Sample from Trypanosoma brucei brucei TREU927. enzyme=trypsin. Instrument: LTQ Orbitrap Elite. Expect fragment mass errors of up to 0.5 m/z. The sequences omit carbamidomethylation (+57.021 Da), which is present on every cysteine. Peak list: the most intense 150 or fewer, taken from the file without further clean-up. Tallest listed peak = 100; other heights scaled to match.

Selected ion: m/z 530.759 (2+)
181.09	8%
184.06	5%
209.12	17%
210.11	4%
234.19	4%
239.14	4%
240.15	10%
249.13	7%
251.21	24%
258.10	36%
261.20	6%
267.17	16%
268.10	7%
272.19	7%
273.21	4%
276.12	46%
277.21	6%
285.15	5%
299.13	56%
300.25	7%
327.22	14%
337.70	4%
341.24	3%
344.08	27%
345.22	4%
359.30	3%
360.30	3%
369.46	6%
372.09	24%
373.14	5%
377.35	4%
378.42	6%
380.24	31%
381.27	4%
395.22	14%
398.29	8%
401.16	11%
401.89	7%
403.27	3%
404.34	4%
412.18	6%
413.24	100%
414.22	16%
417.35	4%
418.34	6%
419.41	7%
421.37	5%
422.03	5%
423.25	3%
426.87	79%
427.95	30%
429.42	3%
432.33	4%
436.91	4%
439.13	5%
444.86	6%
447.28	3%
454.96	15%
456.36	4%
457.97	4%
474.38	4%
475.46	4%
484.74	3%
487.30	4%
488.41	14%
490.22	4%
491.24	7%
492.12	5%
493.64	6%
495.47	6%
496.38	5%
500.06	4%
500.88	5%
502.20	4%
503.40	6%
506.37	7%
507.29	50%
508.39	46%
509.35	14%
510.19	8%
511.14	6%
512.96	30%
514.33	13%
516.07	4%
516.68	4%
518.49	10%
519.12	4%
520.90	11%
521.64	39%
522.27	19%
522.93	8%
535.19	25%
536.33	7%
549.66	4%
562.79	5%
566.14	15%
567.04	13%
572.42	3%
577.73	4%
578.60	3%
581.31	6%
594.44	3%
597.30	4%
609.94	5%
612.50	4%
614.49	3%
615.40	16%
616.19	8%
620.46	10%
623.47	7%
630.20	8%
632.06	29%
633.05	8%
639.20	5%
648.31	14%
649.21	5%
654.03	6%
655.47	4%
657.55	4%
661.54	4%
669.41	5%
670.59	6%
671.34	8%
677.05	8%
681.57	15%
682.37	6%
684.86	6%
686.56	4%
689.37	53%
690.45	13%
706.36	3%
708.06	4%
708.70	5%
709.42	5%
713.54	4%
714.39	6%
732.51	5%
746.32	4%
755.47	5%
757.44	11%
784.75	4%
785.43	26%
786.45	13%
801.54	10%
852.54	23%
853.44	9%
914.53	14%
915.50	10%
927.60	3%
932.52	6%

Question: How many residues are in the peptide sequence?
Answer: 8 amino acid residues.

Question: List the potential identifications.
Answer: [-17.0265]-QPYYIHEK - 99%

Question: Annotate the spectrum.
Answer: a2 = 181.09; b2 = 209.12; y2 = 276.12; a3 = 344.08; b3 = 372.09; b3 iso1 = 373.14; y3-H2O = 395.22; y3 = 413.24; y3 iso1 = 414.22; y6++ = 426.87; precursor-H2O++ = 521.64; b4 = 535.19; b4 iso1 = 536.33; b5 = 648.31; b5 iso1 = 649.21; y5-H2O = 671.34; y5 = 689.37; y5 iso1 = 690.45; b6 = 785.43; b6 iso1 = 786.45; y6 = 852.54; y6 iso1 = 853.44; b7 = 914.53; b7 iso1 = 915.50